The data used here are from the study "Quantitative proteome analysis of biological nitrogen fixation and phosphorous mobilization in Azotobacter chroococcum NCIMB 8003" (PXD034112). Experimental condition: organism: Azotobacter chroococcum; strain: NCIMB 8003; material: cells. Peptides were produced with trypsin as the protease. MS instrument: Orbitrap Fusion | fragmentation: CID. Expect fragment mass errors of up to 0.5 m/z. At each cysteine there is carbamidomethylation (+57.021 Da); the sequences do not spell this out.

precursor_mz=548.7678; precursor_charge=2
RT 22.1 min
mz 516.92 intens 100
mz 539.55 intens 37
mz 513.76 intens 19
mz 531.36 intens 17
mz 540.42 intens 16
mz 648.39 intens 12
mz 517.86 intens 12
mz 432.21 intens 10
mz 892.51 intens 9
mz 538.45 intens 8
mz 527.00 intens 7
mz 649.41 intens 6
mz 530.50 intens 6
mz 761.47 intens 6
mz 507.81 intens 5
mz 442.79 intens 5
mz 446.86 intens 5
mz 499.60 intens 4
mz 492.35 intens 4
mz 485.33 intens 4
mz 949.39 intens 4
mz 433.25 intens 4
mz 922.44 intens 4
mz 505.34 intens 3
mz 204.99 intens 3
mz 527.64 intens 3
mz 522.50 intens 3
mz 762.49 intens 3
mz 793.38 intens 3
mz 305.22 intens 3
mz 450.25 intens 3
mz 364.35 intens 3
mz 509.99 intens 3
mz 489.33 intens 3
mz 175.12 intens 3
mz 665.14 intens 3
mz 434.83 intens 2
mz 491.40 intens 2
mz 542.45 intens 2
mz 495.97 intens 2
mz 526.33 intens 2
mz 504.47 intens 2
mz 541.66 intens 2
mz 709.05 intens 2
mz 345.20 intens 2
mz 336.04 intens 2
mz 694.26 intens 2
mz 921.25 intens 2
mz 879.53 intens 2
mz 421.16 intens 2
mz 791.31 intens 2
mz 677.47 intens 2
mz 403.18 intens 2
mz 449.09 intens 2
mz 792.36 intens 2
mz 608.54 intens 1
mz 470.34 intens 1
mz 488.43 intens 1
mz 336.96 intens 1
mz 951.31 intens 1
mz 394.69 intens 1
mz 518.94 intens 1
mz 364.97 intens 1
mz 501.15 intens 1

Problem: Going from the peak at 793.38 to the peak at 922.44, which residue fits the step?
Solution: Observed difference: 129.06. Matching residue: glutamate (E). Residue mass: 129.04.

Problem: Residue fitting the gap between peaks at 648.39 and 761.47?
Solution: The spacing of 113.08 matches leucine or isoleucine (L/I), whose residue mass is 113.08.

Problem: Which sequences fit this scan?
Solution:
#1 GM[Oxidation]MLTDKER | 0.95

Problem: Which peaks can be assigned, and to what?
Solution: 175.12 y1; 432.21 y3; 648.39 y5; 761.47 y6; 892.51 y7; 446.86 y7^2; 204.99 b2; 793.38 b7; 922.44 b8; 539.55 precursor-H2O^2; 433.25 y3 M+1; 649.41 y5 M+1; 762.49 y6 M+1